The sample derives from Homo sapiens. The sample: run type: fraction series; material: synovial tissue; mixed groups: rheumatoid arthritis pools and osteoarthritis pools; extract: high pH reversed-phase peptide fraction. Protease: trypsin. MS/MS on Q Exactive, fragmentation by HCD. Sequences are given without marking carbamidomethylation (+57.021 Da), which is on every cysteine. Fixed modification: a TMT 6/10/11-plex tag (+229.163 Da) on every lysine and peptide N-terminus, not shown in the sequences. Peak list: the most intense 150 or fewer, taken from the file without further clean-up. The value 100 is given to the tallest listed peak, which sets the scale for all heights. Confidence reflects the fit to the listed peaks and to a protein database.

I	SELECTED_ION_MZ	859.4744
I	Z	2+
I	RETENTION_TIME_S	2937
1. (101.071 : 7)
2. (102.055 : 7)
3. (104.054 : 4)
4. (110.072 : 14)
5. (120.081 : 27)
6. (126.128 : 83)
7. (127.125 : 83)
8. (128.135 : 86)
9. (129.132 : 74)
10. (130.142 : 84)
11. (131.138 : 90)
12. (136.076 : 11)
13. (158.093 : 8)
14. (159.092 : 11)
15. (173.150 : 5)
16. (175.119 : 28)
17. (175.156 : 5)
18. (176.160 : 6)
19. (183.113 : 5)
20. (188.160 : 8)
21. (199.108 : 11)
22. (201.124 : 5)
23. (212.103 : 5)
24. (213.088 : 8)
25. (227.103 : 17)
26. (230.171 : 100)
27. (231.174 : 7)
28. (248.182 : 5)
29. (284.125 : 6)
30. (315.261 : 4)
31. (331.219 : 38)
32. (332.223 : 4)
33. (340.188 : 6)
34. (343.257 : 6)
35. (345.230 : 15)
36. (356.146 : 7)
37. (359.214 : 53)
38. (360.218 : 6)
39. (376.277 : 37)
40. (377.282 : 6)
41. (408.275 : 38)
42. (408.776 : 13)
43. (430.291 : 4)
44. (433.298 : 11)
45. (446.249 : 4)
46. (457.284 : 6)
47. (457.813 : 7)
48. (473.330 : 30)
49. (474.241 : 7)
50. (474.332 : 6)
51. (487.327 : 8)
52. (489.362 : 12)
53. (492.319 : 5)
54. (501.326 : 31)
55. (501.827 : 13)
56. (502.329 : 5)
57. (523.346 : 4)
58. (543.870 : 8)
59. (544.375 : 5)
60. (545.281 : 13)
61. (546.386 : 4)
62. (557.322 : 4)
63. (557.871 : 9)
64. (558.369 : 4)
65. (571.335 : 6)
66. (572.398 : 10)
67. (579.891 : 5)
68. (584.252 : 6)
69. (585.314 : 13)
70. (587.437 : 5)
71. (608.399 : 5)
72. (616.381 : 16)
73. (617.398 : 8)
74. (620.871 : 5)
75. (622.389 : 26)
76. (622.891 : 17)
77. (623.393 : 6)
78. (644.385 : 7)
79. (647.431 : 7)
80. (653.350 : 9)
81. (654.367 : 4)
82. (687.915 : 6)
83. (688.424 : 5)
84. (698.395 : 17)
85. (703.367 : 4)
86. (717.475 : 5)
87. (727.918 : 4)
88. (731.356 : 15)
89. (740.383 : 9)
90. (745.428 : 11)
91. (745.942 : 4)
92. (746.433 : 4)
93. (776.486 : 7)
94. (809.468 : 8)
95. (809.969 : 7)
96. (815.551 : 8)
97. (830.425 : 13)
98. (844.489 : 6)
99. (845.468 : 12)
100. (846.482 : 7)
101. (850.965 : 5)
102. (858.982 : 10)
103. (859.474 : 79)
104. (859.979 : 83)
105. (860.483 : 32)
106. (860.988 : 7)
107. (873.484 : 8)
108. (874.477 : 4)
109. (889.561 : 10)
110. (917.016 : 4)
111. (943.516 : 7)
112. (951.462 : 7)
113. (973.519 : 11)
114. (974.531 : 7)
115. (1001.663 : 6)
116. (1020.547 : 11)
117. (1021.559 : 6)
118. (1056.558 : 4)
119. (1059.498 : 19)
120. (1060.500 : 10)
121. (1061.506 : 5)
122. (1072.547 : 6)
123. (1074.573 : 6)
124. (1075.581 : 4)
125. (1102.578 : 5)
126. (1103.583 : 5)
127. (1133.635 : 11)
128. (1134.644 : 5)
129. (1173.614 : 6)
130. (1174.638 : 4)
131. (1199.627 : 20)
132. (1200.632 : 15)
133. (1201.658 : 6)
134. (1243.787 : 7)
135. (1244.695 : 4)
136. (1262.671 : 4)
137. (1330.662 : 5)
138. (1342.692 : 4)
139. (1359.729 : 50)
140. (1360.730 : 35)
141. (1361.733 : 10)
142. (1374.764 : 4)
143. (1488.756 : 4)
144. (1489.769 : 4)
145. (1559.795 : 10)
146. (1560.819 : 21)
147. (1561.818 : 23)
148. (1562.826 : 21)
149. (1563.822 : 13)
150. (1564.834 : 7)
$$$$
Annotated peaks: 175.119: y1; 345.230: y3; 644.385: y6; 745.428: y7; 873.484: y8; 1020.547: y9; 1133.635: y10; 1262.671: y11; 1359.729: y12; 359.214: b1; 585.314: b3; 698.395: b4; 845.468: b5; 973.519: b6; 1074.573: b7; 1173.614: b8; 1244.695: b9; 158.093: y1-17; 1342.692: y12-17; 1056.558: b7-18; 331.219: a1; 557.322: a3; 850.965: prec-17^2; 859.474: prec^2; 340.188: internal PEL; 101.071: imm. Q; 102.055: imm. E; 120.081: imm. F; 230.171: intact tag; 126.128: reporter ion; 127.125: reporter ion; 128.135: reporter ion; 129.132: reporter ion; 130.142: reporter ion; 131.138: reporter ion; 231.174: intact tag isotope; 332.223: a1 isotope; 360.218: b1 isotope; 746.433: y7 isotope; 859.979: prec^2 isotope; 860.483: prec^2 2nd isotope; 860.988: prec^2 3rd isotope; 974.531: b6 isotope; 1075.581: b7 isotope; 1134.644: y10 isotope; 1360.730: y12 isotope; 1361.733: y12 2nd isotope
Hits: {"EPELFQTVAEGLR": "99%"}
Modified residues: only the fixed ones; Calculated mass: 1716.9249 Da; From protein: EH domain-containing protein 1 (EHD1, Q9H4M9); Observed mass: 1716.934 Da; Order taken from the database: G11-L12